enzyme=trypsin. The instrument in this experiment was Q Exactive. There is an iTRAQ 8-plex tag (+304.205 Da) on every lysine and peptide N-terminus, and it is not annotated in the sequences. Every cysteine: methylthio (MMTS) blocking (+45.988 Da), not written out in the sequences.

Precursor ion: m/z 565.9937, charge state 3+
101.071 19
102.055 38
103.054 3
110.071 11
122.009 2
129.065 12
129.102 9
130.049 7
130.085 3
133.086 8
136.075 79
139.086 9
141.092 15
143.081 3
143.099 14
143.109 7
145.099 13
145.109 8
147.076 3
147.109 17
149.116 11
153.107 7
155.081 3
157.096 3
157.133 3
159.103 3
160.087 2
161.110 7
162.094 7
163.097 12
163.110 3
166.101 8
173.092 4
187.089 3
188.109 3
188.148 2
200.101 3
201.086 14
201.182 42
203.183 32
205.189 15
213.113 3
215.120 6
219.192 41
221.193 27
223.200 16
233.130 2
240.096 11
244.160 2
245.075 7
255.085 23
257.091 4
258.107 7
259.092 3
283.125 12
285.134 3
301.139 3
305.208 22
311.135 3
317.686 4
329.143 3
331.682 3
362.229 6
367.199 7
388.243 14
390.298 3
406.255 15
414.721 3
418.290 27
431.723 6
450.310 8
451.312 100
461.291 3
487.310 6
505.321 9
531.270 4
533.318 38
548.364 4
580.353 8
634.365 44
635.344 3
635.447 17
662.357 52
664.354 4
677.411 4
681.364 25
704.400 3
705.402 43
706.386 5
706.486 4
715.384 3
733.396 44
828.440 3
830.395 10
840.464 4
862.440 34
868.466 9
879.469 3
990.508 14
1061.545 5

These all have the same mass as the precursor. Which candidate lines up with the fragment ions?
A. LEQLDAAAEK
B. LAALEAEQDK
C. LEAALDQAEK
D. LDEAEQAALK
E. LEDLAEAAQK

Option: D; peptide: LDEAEQAALK. Counting the matched b and y ions gives 3 for A, 2 for B, 3 for C, 10 for D and 3 for E.

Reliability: 0.99
Peak labels: y(1) at 451.31, b(3) at 662.36, a(3) at 634.37, b(4) at 733.40, a(4) at 705.40, immonium E at 102.06, b(2) at 533.32, b(5) at 862.44, b(1) at 418.29, whole tag at 305.21, immonium Q at 101.07, y(3) at 635.45, b(6) at 990.51, a(2) at 505.32, b(7) at 1061.55, y(4) at 706.49, b(4)-H2O at 715.38, internal-AEQ at 329.14, a(1) at 390.30